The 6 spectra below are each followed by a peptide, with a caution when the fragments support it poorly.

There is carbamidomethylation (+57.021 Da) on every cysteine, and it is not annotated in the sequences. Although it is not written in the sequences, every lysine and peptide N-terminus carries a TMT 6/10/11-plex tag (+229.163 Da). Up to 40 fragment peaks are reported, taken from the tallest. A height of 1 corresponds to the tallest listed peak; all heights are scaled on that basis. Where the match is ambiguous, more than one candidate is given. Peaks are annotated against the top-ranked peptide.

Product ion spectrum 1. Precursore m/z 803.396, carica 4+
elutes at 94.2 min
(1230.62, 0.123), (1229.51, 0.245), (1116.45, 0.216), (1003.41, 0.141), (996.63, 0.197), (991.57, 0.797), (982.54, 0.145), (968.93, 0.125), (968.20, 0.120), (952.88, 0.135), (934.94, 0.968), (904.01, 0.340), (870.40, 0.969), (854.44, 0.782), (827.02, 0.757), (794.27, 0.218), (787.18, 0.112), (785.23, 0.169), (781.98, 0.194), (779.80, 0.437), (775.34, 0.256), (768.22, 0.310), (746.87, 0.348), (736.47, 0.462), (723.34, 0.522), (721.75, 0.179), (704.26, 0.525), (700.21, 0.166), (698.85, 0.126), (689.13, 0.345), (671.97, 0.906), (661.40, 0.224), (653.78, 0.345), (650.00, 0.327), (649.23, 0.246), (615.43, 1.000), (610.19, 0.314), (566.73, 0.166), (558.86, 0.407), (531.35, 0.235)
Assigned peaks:
566.73: y8²⁺
610.19: y9²⁺ +S
653.78: y10²⁺ +S
689.13: y11²⁺ +A
746.87: y12²⁺ +D
827.02: y13²⁺ +C
870.40: y14²⁺ +S
934.94: y15²⁺ +E
991.57: y16²⁺ +I
661.40: y16³⁺
698.85: y17³⁺ +I
558.86: b3 +EAE
671.97: b4 +L
787.18: b5 +D
1003.41: b7 +SE
1116.45: b8 +L
1229.51: b9 +I
779.80: b12²⁺ +IES
952.88: b15²⁺ +CDA
996.63: b16²⁺ +S
1230.62: b9 M+1
Sequences that fit:
1. EAELDSELIIESCDASSASEESPKR, 99%

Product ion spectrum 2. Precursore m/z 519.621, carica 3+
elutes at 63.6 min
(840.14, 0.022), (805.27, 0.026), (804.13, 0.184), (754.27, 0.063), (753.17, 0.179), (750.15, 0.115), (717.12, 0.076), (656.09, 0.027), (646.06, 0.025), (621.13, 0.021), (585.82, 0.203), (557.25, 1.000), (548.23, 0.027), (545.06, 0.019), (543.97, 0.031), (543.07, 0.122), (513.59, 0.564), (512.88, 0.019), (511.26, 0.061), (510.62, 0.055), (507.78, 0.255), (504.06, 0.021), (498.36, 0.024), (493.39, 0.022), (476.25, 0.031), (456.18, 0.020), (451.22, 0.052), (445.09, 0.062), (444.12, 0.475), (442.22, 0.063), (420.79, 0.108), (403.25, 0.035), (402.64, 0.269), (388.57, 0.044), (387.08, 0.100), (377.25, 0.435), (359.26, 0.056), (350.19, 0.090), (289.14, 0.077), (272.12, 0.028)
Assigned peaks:
387.08: y3 +PDR
444.12: y4 +G
543.07: y5 +V
656.09: y6 +L
753.17: y7 +P
377.25: y7²⁺
840.14: y8 +S
420.79: y8²⁺
456.18: y9²⁺ +A
646.06: b4
717.12: b5 +A
804.13: b6 +S
402.64: b6²⁺
451.22: b7²⁺ +P
507.78: b8²⁺ +L
557.25: b9²⁺ +V
585.82: b10²⁺ +G
289.14: a1
513.59: parent-H2O³⁺
445.09: y4 M+1
543.97: y5 M+1
754.27: y7 M+1
805.27: b6 M+1
Sequences that fit:
1. SEVTASPLVGPDR, 99%

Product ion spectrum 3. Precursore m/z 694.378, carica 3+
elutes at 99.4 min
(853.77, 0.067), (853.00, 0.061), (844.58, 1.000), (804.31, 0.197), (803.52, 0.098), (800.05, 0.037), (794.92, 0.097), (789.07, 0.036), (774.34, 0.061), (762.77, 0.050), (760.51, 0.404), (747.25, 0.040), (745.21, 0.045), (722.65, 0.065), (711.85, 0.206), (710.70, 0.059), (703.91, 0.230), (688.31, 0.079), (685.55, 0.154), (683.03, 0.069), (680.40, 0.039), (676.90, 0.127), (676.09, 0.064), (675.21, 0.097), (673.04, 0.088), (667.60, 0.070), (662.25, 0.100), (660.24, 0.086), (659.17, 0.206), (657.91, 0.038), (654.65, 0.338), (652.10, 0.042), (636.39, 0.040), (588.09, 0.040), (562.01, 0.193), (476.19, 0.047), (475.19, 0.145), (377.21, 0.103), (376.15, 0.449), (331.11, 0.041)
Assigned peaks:
376.15: y1 +K
475.19: y2 +V
562.01: y3 +S
675.21: y4 +L
774.34: y5 +V
703.91: b11²⁺
760.51: b12²⁺ +L
794.92: b13-H2O²⁺
844.58: b14-H2O²⁺
331.11: a1
654.65: y10²⁺ or b10²⁺
804.31: b13²⁺ or y13-H2O²⁺
377.21: y1 M+1
476.19: y2 M+1
Sequences that fit:
1. EPDMAAMGQFVLSVK, 99%

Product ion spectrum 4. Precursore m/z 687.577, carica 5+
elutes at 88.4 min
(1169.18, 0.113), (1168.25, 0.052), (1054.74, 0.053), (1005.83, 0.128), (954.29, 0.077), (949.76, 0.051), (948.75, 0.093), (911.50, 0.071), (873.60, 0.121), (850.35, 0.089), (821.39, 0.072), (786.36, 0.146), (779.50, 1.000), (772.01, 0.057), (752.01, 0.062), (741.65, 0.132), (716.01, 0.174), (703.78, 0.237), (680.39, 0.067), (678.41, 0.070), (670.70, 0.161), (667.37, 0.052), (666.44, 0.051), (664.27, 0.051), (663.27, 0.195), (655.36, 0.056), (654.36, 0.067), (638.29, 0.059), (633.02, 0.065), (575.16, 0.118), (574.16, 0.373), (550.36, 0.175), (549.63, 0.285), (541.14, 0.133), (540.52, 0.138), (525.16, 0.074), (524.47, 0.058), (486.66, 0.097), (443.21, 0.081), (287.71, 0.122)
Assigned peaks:
574.16: y3 +PTK
287.71: y3²⁺
663.27: y10²⁺
443.21: b7²⁺
786.36: b14²⁺
1005.83: b18²⁺
575.16: y3 M+1
Sequences that fit:
1. EAAAEAISGAEEGRPDLLVNLPGELQPTK, 90%

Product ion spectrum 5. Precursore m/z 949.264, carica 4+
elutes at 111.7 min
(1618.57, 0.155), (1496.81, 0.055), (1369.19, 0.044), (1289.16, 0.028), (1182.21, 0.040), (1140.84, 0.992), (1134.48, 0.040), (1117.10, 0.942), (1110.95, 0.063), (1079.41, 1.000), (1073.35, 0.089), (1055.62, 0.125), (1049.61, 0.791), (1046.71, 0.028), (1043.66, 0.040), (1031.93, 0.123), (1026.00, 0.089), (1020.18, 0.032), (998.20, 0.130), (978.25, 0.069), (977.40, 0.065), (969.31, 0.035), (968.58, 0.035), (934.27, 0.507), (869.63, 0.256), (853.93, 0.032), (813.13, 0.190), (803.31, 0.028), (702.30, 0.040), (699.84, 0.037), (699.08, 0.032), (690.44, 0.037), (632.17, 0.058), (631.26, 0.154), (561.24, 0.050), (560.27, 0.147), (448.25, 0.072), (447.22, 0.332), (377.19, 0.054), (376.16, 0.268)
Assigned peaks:
376.16: y1 +K
447.22: y2 +A
560.27: y3 +L
631.26: y4 +A
702.30: y5 +A
803.31: y6 +T
813.13: b13²⁺
869.63: b14²⁺ +L
934.27: b15²⁺ +E
1026.00: b17²⁺ +SP
1182.21: b20²⁺ +QLA
1289.16: b22²⁺ +TL
1020.18: y18-H2O²⁺
968.58: b16-H2O²⁺
377.19: y1 M+1
448.25: y2 M+1
561.24: y3 M+1
632.17: y4 M+1
Sequences that fit:
1. RLSNVSSSGS(+79.97)INLLESPQLATLAEDVTAALAK, 25%
2. RLSNVSSS(+79.97)GSINLLESPQLATLAEDVTAALAK, 15%
3. RLSNVSS(+79.97)SGSINLLESPQLATLAEDVTAALAK, 15%
4. RLSNVS(+79.97)SSGSINLLESPQLATLAEDVTAALAK, 15%
The doubt is over which residue is modified.

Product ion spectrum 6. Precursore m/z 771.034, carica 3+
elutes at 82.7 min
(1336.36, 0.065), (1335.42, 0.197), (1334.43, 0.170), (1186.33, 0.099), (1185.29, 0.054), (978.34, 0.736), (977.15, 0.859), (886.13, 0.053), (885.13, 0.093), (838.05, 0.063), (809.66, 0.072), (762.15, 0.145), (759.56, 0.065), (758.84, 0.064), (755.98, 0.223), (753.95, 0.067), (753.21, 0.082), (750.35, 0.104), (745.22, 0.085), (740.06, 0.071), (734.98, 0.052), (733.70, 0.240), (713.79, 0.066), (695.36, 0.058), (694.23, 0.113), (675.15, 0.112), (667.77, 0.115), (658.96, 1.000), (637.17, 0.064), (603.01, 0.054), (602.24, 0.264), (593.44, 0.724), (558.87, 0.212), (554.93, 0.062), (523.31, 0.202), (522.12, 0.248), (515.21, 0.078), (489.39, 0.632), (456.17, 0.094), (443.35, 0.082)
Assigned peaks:
522.12: y4
637.17: y5 +D
694.23: y6 +G
977.15: y8 +PW
489.39: y8²⁺
554.93: y9²⁺ +M
713.79: y12²⁺ +CAS
515.21: b3 +SVV
675.15: b4 +C
885.13: b6 +PI
443.35: b6²⁺
602.24: b9²⁺ +CAS
1334.43: b10 +M
667.77: b10²⁺
838.05: b13²⁺ +PWG
1185.29: b9-H2O
593.44: b9-H2O²⁺
658.96: b10-H2O²⁺
695.36: y6 M+1
886.13: b6 M+1
Sequences that fit:
1. SVVCPICASMPWGDPSYR, 90%

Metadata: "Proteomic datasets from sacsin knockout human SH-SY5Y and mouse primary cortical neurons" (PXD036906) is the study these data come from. The sample was obtained from Mus musculus. Proteolysis was carried out with trypsin. Fragmentation: CID. Fragments were measured at unit resolution, so match them within 0.5 m/z.